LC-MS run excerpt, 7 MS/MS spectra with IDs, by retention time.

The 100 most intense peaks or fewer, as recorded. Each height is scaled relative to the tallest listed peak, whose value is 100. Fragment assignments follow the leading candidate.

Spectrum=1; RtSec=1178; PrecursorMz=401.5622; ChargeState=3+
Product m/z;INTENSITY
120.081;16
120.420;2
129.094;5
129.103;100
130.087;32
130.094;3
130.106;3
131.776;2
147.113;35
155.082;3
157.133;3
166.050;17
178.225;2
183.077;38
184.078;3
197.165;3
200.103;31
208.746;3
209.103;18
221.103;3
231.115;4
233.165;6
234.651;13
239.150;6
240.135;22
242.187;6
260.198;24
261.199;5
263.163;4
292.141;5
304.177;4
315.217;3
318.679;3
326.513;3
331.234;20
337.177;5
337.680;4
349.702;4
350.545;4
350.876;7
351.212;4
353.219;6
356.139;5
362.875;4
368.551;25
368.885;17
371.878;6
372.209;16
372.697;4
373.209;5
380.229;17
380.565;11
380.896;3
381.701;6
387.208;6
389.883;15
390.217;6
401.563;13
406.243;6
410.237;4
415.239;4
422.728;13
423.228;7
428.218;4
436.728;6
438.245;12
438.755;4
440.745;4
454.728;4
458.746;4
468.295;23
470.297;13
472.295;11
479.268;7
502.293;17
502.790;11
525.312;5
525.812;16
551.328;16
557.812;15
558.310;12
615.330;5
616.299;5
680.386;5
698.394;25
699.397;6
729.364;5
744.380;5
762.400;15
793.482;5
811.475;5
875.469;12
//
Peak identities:
147.11 y1+ +K
260.20 y2+ +L
331.23 y3+ +A
468.30 y4+ +H
234.65 y4++
615.33 y5+ +M(ox)
762.40 y6+ +F
381.70 y6++
438.25 y7++ +L
502.29 y8++ +K
200.10 b2+ +AQ
436.73 b7++
129.10 y1-H2O+
130.09 y1-NH3+
242.19 y2-H2O+
551.33 y5-CH4SO+
349.70 y6-CH4SO++
406.24 y7-CH4SO++
470.30 y8-CH4SO++
557.81 y9-NH3++
183.08 b2-NH3+
428.22 b7-NH3++
380.23 precursor-CH4SO+++
401.56 precursor+++
356.14 M(ox)HA internal
120.08 imm(F)
130.11 y1-H2O+ iso1
184.08 b2-NH3+ iso1
261.20 y2+ iso1
380.57 precursor-CH4SO+++ iso1
380.90 precursor-CH4SO+++ iso2
502.79 y8++ iso1
558.31 y9-NH3++ iso1
Possible identities:
* AQKLFM(ox)HALK - 99%
Calculated mass: 1201.6641 Da; Intensity explained: 56%; Organism: Homo sapiens

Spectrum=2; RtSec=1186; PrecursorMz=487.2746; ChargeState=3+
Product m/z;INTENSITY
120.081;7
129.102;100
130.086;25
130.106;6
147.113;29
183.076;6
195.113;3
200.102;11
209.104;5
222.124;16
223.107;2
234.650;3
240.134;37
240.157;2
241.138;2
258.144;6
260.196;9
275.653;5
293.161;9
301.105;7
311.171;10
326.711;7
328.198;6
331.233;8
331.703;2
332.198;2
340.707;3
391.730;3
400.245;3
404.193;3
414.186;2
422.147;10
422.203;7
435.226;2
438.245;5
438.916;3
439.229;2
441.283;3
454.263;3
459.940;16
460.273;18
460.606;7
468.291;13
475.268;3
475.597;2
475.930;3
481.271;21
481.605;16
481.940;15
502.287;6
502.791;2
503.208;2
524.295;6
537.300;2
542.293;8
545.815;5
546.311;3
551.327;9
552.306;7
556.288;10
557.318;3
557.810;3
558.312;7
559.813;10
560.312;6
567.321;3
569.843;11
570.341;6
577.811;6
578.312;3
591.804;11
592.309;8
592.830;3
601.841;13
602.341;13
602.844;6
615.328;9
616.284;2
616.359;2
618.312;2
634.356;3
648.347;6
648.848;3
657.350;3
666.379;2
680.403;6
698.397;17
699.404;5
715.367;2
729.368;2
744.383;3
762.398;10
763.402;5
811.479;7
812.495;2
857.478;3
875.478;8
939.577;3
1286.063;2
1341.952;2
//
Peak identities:
147.11 y1+ +K
260.20 y2+ +L
331.23 y3+ +A
468.29 y4+ +H
234.65 y4++
615.33 y5+ +M(ox)
762.40 y6+ +F
875.48 y7+ +L
438.25 y7++
502.29 y8++ +K
601.84 y10++ +AQ
258.14 b2+ +EK
657.35 b11++
129.10 y1-H2O+
130.09 y1-NH3+
551.33 y5-CH4SO+
698.40 y6-CH4SO+
811.48 y7-CH4SO+
939.58 y8-CH4SO+
557.81 y9-NH3++
569.84 y10-CH4SO++
240.13 b2-H2O+
311.17 b3-H2O+
439.23 b4-H2O+
567.32 b5-H2O+
680.40 b6-H2O+
340.71 b6-H2O++
556.29 b9-H2O++
591.80 b10-H2O++
648.35 b11-H2O++
481.27 precursor-H2O+++
328.20 KAQ internal
441.28 AQKL internal
503.21 FM(ox)HA internal
120.08 imm(F)
130.11 y1-H2O+ iso1
241.14 b2-H2O+ iso1
481.61 precursor-H2O+++ iso1
481.94 precursor-H2O+++ iso2
502.79 y8++ iso1
570.34 y10-CH4SO++ iso1
592.31 b10-H2O++ iso1
602.34 y10++ iso1
602.84 y10++ iso2
648.85 b11-H2O++ iso1
699.40 y6-CH4SO+ iso1
763.40 y6+ iso1
Possible identities:
* EKAQKLFM(ox)HALK - 99%
Calculated mass: 1458.8017 Da; Intensity explained: 66%; Organism: Homo sapiens

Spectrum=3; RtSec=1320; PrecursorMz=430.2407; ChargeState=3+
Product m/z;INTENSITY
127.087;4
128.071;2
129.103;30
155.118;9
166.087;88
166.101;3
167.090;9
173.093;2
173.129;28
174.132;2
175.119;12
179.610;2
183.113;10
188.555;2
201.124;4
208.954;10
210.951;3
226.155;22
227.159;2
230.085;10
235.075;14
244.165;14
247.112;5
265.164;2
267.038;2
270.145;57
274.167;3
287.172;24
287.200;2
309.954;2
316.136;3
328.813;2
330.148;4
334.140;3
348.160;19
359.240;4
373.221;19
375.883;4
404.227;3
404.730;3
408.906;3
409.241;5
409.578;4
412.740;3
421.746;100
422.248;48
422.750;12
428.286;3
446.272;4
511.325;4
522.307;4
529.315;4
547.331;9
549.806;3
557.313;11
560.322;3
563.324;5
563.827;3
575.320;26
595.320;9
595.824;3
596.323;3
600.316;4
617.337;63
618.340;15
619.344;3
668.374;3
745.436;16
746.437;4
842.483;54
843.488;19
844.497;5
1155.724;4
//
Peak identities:
175.12 y1+ +R
359.24 y3+ +AL
446.27 y4+ +S
560.32 y5+ +N
617.34 y6+ +G
745.44 y7+ +K
373.22 y7++
842.48 y8+ +P
421.75 y8++
595.32 y11++ +M(ox)SI
247.11 b2+ +VM(ox)
334.14 b3+ +S
600.32 y6-NH3+
412.74 y8-H2O++
563.32 y11-CH4SO++
183.11 b2-CH4SO+
270.15 b3-CH4SO+
316.14 b3-H2O+
408.91 precursor-CH4SO+++
330.15 M(ox)SI-H2O internal
348.16 M(ox)SI internal
409.24 precursor-CH4SO+++ iso1
409.58 precursor-CH4SO+++ iso2
422.25 y8++ iso1
422.75 y8++ iso2
563.83 y11-CH4SO++ iso1
595.82 y11++ iso1
596.32 y11++ iso2
618.34 y6+ iso1
619.34 y6+ iso2
746.44 y7+ iso1
843.49 y8+ iso1
844.50 y8+ iso2
Possible identities:
* VM(ox)SIPKGNSALR - 99%
Calculated mass: 1287.6969 Da; Intensity explained: 58%; Organism: Homo sapiens

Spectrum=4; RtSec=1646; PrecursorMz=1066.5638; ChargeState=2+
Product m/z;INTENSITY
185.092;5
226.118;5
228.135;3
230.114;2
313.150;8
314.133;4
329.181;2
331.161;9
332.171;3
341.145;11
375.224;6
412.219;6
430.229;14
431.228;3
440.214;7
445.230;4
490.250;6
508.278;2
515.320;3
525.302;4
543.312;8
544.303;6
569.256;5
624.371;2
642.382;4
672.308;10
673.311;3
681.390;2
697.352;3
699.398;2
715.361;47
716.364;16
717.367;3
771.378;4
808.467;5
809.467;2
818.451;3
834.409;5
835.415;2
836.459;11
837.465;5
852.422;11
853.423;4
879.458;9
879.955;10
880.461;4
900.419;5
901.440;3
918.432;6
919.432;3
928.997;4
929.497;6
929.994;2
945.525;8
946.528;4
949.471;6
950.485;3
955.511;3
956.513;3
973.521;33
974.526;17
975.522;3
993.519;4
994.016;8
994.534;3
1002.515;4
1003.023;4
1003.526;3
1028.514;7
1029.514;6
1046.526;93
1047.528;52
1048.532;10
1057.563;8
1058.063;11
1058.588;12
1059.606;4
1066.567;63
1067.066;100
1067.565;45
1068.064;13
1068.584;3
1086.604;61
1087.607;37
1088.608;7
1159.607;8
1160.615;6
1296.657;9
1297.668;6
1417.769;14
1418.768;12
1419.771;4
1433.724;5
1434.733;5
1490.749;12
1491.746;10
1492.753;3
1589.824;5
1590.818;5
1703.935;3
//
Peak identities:
375.22 y3+ +VEK
490.25 y4+ +D
715.36 y6+ +PQ
852.42 y7+ +H
949.47 y8+ +P
1046.53 y9+ +P
1159.61 y10+ +I
1296.66 y11+ +H
1433.72 y12+ +H
1490.75 y13+ +G
1589.82 y14+ +V
331.16 b3+ +TTQ
430.23 b4+ +V
543.31 b5+ +L
642.38 b6+ +V
699.40 b7+ +G
836.46 b8+ +H
973.52 b9+ +H
1086.60 b10+ +I
1417.77 b13+ +PPH
879.46 b16++ +PQD
929.00 b17++ +V
993.52 b18++ +E
697.35 y6-H2O+
834.41 y7-H2O+
1028.51 y9-H2O+
185.09 b2-H2O+
313.15 b3-H2O+
314.13 b3-NH3+
412.22 b4-H2O+
525.30 b5-H2O+
624.37 b6-H2O+
681.39 b7-H2O+
818.45 b8-H2O+
955.51 b9-H2O+
1068.58 b10-H2O+
515.32 a5+
808.47 a8+
945.53 a9+
1057.56 precursor-H2O++
1066.57 precursor++
226.12 PQ internal
228.14 QV internal
230.11 TQ internal
329.18 TQV internal
332.17 PPH internal
341.15 PQD internal
440.21 PQDV internal
445.23 GHHI internal
569.26 PQDVE internal
672.31 PPHPQD internal
431.23 b4+ iso1
673.31 PPHPQD internal iso1
716.36 y6+ iso1
717.37 y6+ iso2
809.47 a8+ iso1
835.42 y7-H2O+ iso1
837.47 b8+ iso1
853.42 y7+ iso1
879.96 b16++ iso1
880.46 b16++ iso2
929.50 b17++ iso1
929.99 b17++ iso2
946.53 a9+ iso1
956.51 b9-H2O+ iso1
974.53 b9+ iso1
975.52 b9+ iso2
994.02 b18++ iso1
1029.51 y9-H2O+ iso1
1047.53 y9+ iso1
1048.53 y9+ iso2
1058.06 precursor-H2O++ iso1
1067.07 precursor++ iso1
1067.57 precursor++ iso2
1068.06 precursor++ iso3
1087.61 b10+ iso1
1088.61 b10+ iso2
1160.62 y10+ iso1
1297.67 y11+ iso1
1418.77 b13+ iso1
1419.77 b13+ iso2
1434.73 y12+ iso1
1491.75 y13+ iso1
1492.75 y13+ iso2
1590.82 y14+ iso1
Possible identities:
* TTQVLVGHHIPPHPQDVEK - 99%
Calculated mass: 2131.1174 Da; Intensity explained: 94%; Organism: Homo sapiens

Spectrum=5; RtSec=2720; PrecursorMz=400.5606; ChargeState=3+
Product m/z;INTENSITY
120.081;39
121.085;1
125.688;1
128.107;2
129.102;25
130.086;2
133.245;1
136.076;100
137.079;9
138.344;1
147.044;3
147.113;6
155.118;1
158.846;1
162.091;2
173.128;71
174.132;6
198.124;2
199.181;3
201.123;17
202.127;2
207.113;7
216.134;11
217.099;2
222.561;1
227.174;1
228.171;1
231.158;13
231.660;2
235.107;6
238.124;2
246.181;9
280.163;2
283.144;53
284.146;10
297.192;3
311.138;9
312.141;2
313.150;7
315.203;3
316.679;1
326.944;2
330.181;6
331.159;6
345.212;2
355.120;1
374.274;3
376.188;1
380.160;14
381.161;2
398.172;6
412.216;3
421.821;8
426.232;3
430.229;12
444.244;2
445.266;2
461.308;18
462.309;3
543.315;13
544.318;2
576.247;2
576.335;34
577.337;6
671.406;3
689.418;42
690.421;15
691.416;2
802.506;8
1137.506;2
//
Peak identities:
147.11 y1+ +K
246.18 y2+ +V
374.27 y3+ +K
461.31 y4+ +S
231.16 y4++
576.34 y5+ +D
689.42 y6+ +I
345.21 y6++
802.51 y7+ +I
311.14 b2+ +YF
398.17 b3+ +S
129.10 y1-H2O+
130.09 y1-NH3+
228.17 y2-H2O+
671.41 y6-H2O+
380.16 b3-H2O+
283.14 a2+
173.13 SI-CO internal
198.12 SK-H2O internal
199.18 II-CO internal
201.12 SI internal
207.11 FS-CO internal
216.13 SK internal
217.10 FS-H2O internal
227.17 II internal
235.11 FS internal
297.19 SKV-H2O internal
313.15 DSK-H2O internal
315.20 SKV internal
331.16 DSK internal
430.23 DSKV internal
444.24 IDSK internal
120.08 imm(F)
136.08 imm(Y)
121.09 imm(F) iso1
137.08 imm(Y) iso1
174.13 SI-CO internal iso1
202.13 SI internal iso1
231.66 y4++ iso1
284.15 a2+ iso1
312.14 b2+ iso1
381.16 b3-H2O+ iso1
462.31 y4+ iso1
577.34 y5+ iso1
690.42 y6+ iso1
Possible identities:
* YFSIIDSKVK - 99%
Calculated mass: 1198.6598 Da; Intensity explained: 90%; Organism: Homo sapiens

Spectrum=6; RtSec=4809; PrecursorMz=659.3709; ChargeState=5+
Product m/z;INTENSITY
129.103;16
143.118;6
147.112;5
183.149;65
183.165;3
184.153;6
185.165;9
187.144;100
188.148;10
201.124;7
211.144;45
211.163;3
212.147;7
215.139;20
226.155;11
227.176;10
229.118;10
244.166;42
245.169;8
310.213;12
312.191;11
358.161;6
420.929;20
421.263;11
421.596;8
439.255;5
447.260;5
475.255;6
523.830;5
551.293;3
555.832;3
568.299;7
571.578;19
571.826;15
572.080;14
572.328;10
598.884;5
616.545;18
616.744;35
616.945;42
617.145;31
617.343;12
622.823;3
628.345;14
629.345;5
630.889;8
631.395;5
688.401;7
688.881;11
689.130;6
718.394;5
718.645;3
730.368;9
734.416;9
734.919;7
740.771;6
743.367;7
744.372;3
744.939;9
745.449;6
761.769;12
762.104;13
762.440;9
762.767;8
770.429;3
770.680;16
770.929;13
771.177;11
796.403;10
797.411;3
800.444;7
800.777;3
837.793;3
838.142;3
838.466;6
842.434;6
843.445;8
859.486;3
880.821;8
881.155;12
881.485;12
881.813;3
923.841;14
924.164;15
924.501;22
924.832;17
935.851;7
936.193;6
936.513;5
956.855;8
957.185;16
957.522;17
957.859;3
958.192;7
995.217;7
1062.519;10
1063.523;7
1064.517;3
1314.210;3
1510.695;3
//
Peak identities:
147.11 y1+ +K
244.17 y2+ +P
630.89 y11++
420.93 y11+++
688.40 y12++ +D
744.94 y13++ +I
761.77 y19+++
837.79 y21+++ +ID
880.82 y22+++ +E
923.84 y23+++ +E
956.86 y24+++ +V
616.55 y26^5 +PL
215.14 b2+ +TL
312.19 b3+ +P
129.10 y1-H2O+
226.16 y2-H2O+
187.14 a2+
310.21 PLV internal
358.16 VEE internal
439.26 PLVE internal
568.30 PLVEE internal
188.15 a2+ iso1
245.17 y2+ iso1
421.26 y11+++ iso1
421.60 y11+++ iso2
616.74 y26^5 iso1
616.95 y26^5 iso2
617.15 y26^5 iso3
631.40 y11++ iso1
762.10 y19+++ iso1
762.44 y19+++ iso2
881.16 y22+++ iso1
881.49 y22+++ iso2
881.81 y22+++ iso3
957.19 y24+++ iso1
957.52 y24+++ iso2
957.86 y24+++ iso3
Possible identities:
* TLPLVEEIDQRYFSIIDSKVKKVM(ox)SIPK - 99%
Calculated mass: 3291.8152 Da; Intensity explained: 50%; Organism: Homo sapiens

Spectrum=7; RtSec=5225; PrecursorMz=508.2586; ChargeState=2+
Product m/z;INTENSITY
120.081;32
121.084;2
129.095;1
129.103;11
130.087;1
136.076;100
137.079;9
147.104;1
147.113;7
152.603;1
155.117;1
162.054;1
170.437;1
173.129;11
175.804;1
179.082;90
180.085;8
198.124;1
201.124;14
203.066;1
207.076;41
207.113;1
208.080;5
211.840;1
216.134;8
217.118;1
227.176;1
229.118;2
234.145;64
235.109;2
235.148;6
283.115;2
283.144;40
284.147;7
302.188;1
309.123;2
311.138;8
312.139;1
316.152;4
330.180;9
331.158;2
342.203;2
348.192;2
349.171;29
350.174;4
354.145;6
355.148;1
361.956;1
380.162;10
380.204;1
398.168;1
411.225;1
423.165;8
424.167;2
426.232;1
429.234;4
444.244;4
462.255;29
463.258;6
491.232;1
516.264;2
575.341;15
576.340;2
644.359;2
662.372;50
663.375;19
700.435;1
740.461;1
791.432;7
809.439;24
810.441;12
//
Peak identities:
147.11 y1+ +K
234.15 y2+ +S
349.17 y3+ +D
462.26 y4+ +I
575.34 y5+ +I
662.37 y6+ +S
809.44 y7+ +F
207.08 b1+ +(carb)-Y
354.15 b2+ +F
129.10 y1-H2O+
130.09 y1-NH3+
216.13 y2-H2O+
217.12 y2-NH3+
331.16 y3-H2O+
444.24 y4-H2O+
644.36 y6-H2O+
791.43 y7-H2O+
423.17 b3-H2O+
179.08 a1+
173.13 SI-CO internal
201.12 SI internal
203.07 DS internal
207.11 FS-CO internal
227.18 II internal
229.12 ID internal
235.11 FS internal
316.15 IDS internal
330.18 FSI-H2O internal
342.20 IID internal
348.19 FSI internal
429.23 SIID internal
120.08 imm(F)
136.08 imm(Y)
121.08 imm(F) iso1
137.08 imm(Y) iso1
180.09 a1+ iso1
208.08 b1+ iso1
235.15 y2+ iso1
350.17 y3+ iso1
355.15 b2+ iso1
424.17 b3-H2O+ iso1
463.26 y4+ iso1
576.34 y5+ iso1
663.38 y6+ iso1
810.44 y7+ iso1
Possible identities:
* (carb)-YFSIIDSK - 99%
Calculated mass: 1014.5022 Da; Intensity explained: 88%; Organism: Homo sapiens

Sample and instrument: The sample is from Homo sapiens. Sample conditions: method: LC-MS/MS Q Exactive. Enzymatic digestion was performed using trypsin. Method used for fragmentation: HCD.